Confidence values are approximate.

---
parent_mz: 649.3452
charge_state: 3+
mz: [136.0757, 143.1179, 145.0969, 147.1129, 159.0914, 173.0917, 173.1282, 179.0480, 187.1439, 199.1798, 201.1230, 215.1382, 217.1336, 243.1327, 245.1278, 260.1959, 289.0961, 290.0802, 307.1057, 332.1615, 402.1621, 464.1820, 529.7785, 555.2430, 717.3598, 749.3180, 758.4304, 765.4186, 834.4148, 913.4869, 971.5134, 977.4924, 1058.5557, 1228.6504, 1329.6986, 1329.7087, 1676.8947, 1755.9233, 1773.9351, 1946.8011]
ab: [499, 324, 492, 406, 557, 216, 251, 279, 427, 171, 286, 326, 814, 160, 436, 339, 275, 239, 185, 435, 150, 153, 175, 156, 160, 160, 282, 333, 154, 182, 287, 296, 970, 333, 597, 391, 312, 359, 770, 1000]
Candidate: TAPFSITGLSSGSHTIEIK [0.99]
Modifications: none | Calculated monoisotopic mass: 1945.0157 Da | Explained intensity: 42% | Bonds covered: 9 of 18 | Protein match: SprB (sprB, A1E5U5) | Taxon: Flavobacterium johnsoniae | Neutral mass: 1945.014 Da | Residues whose order the peaks leave open: T1-A2, S5-I6, G8-L9, S11-E17
Fragment ions: {"145.0969": "a2", "147.1129": "y1", "173.0917": "b2", "260.1959": "y2", "332.1615": "PFS internal", "529.7785": "y10(2+)", "765.4186": "y15(2+)", "971.5134": "y9", "1058.5557": "y10", "1228.6504": "y12", "1329.6986": "y13", "1676.8947": "y16", "1755.9233": "y17-18", "1773.9351": "y17"}

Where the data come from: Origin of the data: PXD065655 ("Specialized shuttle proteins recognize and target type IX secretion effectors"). Taxon: Flavobacterium johnsoniae. Conditions of this sample: strain: CJ1827 (streptomycin-resistant derivative of ATCC 17061); material: cell lysate; medium: Casitone Yeast Extract (CYE); extract: anti-GFP co-immunoprecipitation after DSSO cross-linking. The digest was prepared with trypsin. Note that the instrument was Q Exactive Plus. Charge deconvolution was applied to those fragments whose charge was readable.